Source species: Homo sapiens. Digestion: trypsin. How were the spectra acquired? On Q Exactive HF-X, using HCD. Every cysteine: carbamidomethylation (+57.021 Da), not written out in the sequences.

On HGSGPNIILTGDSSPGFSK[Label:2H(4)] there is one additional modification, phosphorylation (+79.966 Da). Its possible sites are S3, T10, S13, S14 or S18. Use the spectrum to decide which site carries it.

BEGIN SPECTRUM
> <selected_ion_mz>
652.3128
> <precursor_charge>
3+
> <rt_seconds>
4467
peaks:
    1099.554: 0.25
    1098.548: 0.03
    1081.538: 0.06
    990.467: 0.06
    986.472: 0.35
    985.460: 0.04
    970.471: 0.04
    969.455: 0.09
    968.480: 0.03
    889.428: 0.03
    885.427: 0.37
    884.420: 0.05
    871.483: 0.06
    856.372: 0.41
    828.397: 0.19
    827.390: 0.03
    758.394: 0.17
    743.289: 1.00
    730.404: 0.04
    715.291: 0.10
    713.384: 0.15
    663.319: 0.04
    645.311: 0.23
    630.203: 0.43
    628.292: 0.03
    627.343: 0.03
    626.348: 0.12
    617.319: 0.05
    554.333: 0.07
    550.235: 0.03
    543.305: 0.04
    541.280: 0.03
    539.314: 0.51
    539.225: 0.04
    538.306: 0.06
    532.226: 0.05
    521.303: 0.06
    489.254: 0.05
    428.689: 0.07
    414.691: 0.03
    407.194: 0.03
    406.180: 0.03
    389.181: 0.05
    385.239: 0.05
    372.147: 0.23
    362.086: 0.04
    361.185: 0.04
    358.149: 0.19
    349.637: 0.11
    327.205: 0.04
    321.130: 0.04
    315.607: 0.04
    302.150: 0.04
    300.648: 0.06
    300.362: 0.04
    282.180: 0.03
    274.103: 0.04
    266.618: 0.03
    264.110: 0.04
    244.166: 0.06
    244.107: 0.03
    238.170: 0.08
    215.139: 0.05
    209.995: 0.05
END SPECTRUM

The answer is S3, corresponding to HGS[Phospho]GPNIILTGDSSPGFSK[Label:2H(4)]. Take b6+ at 630.203, b7+ at 743.289 and b8+ at 856.372: this evidence fits S3 and not T10. Modification at S3 explains b6+ at 630.203, b7+ at 743.289 and b8+ at 856.372; modification at S13 does not. S3 fits b6+ at 630.203, b7+ at 743.289 and b8+ at 856.372; the alternative, S14, fails to.

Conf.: 0.99
Labelled peaks: 215.139 is internal-LT; 238.170 is y2+; 264.110 is b3-H3PO4+; 266.618 is b6-H3PO4++; 274.103 is internal-TGD; 302.150 is internal-PGF; 315.607 is b6++; 321.130 is b4-H3PO4+; 362.086 is b3+; 372.147 is b7++; 385.239 is y3+; 389.181 is internal-SPGF; 428.689 is b8++; 521.303 is y5-H2O+; 532.226 is b6-H3PO4+; 539.314 is y5+; 541.280 is y11-H2O++; 626.348 is y6+; 630.203 is b6+; 645.311 is b7-H3PO4+; 713.384 is y7+; 715.291 is a7+; 743.289 is b7+; 758.394 is b8-H3PO4+; 828.397 is y8+; 856.372 is b8+; 871.483 is b9-H3PO4+; 885.427 is y9+; 969.455 is b9+; 986.472 is y10+; 1081.538 is y11-H2O+; 1099.554 is y11+